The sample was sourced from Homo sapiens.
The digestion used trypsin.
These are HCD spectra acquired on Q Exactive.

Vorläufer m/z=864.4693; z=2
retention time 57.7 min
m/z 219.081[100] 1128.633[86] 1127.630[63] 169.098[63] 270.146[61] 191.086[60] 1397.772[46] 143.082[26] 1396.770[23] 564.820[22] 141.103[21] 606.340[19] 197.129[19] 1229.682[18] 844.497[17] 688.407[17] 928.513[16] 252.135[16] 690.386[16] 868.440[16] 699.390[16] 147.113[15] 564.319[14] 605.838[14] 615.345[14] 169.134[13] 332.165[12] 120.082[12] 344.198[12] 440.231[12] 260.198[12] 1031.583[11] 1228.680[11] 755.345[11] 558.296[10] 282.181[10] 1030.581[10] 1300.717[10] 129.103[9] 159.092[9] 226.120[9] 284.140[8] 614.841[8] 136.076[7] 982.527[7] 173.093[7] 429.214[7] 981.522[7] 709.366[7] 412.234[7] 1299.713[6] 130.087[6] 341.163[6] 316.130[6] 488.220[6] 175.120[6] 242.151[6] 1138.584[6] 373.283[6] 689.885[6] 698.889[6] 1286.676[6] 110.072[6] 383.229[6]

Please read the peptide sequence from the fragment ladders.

For precursor m/z 864.4693 and charge 2+: neutral mass 1726.924 Da.

The y-ion series, read from the C-terminus, with a start of 19.018 (water plus a proton):
y1 147.113: +128.095 = K
y2 260.198: +113.085 = L/I
y3 373.283: +113.085 = L/I
y5 688.407: +315.124 = a gap consistent with E + W
y ion 844.497: +156.090 = a gap consistent with R, or G + V
y ion 1030.581: +186.084 = W
y ion 1127.630: +97.049 = P
y ion 1228.680: +101.050 = T
y ion 1299.713: +71.033 = A
y ion 1396.770: +97.057 = P
How far from the last y ion to MH+? 331.16 = a gap that this step does not resolve

b ions, from the N-terminus, starting at a proton (1.007):
b2 219.081: +218.074 = a gap consistent with A + M(+15.99), or M + S
b3 332.165: +113.084 = L/I
b4 429.214: +97.049 = P

Result: [218.074 Da]LPATPW[156.090 Da][315.124 Da]LLK, incomplete where a mass is shown. I and L are not distinguished.

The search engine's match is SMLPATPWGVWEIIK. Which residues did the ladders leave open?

Gap 218.074 -> SM (218.073)
Gap 156.090 -> GV (156.090)
Gap 315.124 -> WE (315.122)
Total: 1726.912 Da calculated, 1726.924 Da from the precursor.

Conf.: near certain, 99%
Interpreted peaks: 147.11 [y1 +K]; 260.20 [y2 +I]; 373.28 [y3 +I]; 688.41 [y5 +WE]; 844.50 [y7 +GV]; 1030.58 [y8 +W]; 1127.63 [y9 +P]; 564.32 [y9++]; 1228.68 [y10 +T]; 614.84 [y10++]; 1299.71 [y11 +A]; 1396.77 [y12 +P]; 698.89 [y12++]; 219.08 [b2 +SM]; 332.17 [b3 +L]; 429.21 [b4 +P]; 129.10 [y1-H2O]; 130.09 [y1-NH3]; 605.84 [y10-H2O++]; 689.89 [y12-H2O++]; 191.09 [a2]; 252.14 [internal PAT-H2O]; 270.15 [internal PAT]; 282.18 [internal LPA]; 341.16 [internal PWG]; 383.23 [internal LPAT]; 440.23 [internal PWGV]; 159.09 [imm W]; 606.34 [y10-H2O++ iso1]; 1031.58 [y8 iso1]; 1128.63 [y9 iso1]; 1300.72 [y11 iso1]